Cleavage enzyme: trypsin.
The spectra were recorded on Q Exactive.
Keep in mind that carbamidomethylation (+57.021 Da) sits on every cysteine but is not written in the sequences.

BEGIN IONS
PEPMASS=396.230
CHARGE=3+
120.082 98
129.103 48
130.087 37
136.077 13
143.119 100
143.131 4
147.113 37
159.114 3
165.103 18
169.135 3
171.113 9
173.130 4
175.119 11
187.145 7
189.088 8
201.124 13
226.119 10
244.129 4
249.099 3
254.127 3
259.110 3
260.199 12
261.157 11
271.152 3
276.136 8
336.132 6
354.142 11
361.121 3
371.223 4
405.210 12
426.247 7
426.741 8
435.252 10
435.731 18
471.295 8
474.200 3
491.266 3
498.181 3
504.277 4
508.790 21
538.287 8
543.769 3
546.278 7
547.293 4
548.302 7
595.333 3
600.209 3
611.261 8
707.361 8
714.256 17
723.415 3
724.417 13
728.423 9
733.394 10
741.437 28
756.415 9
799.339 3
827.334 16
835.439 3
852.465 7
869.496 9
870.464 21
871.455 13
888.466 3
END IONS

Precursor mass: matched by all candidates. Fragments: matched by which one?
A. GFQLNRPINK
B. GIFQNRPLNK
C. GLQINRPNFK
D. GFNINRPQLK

Chosen: B (GIFQNRPLNK). The b and y ions that match come to 5 for A, 9 for B, 3 for C and 2 for D.

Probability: 0.99
Matched peaks:
143.119: a2
120.082: F immonium
129.103: y1-H2O
130.087: y1-NH3
147.113: y1
741.437: y6
508.790: y8²⁺
724.417: y6-NH3
261.157: y2
435.252: y7²⁺
171.113: b2
869.496: y7
276.136: internal FQ
426.741: y7-NH3²⁺
471.295: y4
852.465: y7-NH3
546.278: internal FQNR
371.223: y6²⁺
244.129: y2-NH3
271.152: internal NR